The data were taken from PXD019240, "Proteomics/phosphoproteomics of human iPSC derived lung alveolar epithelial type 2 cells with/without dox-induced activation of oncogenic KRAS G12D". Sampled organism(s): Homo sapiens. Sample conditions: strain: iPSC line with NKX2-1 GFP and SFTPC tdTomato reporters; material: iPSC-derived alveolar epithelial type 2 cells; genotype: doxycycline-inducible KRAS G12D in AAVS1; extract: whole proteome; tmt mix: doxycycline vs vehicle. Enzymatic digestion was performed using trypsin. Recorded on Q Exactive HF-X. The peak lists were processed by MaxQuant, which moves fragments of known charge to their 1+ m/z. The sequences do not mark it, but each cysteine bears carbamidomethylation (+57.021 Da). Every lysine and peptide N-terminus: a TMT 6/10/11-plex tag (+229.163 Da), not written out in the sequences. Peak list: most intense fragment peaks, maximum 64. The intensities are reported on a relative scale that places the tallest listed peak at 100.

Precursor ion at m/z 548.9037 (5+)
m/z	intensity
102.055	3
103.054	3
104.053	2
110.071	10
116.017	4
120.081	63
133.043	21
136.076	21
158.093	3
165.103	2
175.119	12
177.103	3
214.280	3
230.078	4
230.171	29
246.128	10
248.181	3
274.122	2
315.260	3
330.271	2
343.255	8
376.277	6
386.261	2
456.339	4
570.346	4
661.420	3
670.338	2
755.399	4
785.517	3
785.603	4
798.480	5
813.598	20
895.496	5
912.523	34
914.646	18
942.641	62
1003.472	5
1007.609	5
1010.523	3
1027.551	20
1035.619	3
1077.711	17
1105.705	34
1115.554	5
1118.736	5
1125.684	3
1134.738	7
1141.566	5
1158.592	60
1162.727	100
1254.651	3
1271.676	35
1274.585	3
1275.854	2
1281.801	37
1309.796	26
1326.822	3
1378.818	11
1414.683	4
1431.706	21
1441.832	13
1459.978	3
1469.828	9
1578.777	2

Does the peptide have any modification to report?
No, nothing to report.

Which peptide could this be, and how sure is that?
LLKEYGFCIMDNHKER (prob. 99%)

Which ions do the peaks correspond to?
1162.727 [b6], 120.081 [imm F], 942.641 [b4], 1158.592 [y7], 1281.801 [a7], 1271.676 [y8], 912.523 [y5], 1105.705 [b5], 230.171 [cleaved tag], 1309.796 [b7], 1431.706 [y9], 136.076 [imm Y], 133.043 [imm C(cam)], 813.598 [b3], 1027.551 [y6], 914.646 [a4], 1077.711 [a5], 1441.832 [a8], 175.119 [y1], 110.071 [imm H], 246.128 [internal CI-CO], 1469.828 [b8], 343.255 [b1], 1134.738 [a6], 1141.566 [y7-NH3], 798.480 [y4], 895.496 [y5-NH3], 1414.683 [y9-NH3], 785.603 [a3], 230.078 [internal DN], 456.339 [b2], 315.260 [a1], 158.093 [y1-NH3], 661.420 [y3], 1010.523 [y6-NH3], 102.055 [imm E], 1254.651 [y8-NH3], 104.053 [imm M], 1578.777 [y10], 274.122 [internal CI]

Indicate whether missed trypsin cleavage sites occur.
The count is 2, after K3 and K14.

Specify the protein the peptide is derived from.
DNA topoisomerase 1 (TOP1, P11387), residues 334 to 349.

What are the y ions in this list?
y1, y3, y4, y5, y6, y7, y8, y9 and y10.